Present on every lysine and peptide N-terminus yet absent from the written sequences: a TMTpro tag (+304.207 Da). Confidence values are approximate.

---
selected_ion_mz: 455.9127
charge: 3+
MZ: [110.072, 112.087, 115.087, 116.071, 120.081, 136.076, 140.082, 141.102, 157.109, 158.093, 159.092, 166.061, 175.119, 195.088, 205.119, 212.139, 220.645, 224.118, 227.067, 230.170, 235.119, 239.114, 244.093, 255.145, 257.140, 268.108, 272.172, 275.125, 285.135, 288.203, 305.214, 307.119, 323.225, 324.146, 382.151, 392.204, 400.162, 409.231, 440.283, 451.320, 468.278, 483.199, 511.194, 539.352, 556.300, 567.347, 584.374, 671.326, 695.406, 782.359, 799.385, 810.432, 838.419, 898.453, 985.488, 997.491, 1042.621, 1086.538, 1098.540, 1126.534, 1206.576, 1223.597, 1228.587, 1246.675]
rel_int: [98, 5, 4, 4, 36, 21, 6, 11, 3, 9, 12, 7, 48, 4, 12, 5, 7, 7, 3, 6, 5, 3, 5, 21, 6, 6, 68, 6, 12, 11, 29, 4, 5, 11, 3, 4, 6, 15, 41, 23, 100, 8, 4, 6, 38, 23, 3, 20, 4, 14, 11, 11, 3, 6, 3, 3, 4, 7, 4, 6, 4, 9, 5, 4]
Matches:
#1 YVQDFHPR (99%)
Elemental formula: C57[13C]7H93N15[15N]2O16; Intensity explained: 76%; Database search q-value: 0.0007; Precursor neutral mass: 1364.716 Da; Order taken from the database: none
Fragment ions: 468.278 is b1+; 110.072 is immonium H; 272.172 is y2+; 175.119 is y1+; 440.283 is a1+; 556.300 is y4+; 120.081 is immonium F; 305.214 is cleaved tag; 567.347 is b2+; 255.145 is y2-NH3+; 136.076 is immonium Y; 671.326 is y5+; 409.231 is y3+; 782.359 is y6-NH3+; 205.119 is y3++; 285.135 is FH internal; 810.432 is b4+; 799.385 is y6+; 158.093 is y1-NH3+; 539.352 is a2+; 257.140 is FH-CO internal; 400.162 is DFH internal; 898.453 is y7+; 112.087 is immonium R-NH3; 235.119 is HP internal; 244.093 is QD internal; 695.406 is b3+; 392.204 is y3-NH3+; 157.109 is y1-H2O+

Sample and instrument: Organism(s): Homo sapiens. Digestion: trypsin. Acquisition was done on Q Exactive HF-X. Where isotope peaks gave a fragment's charge, it was converted to its singly charged m/z.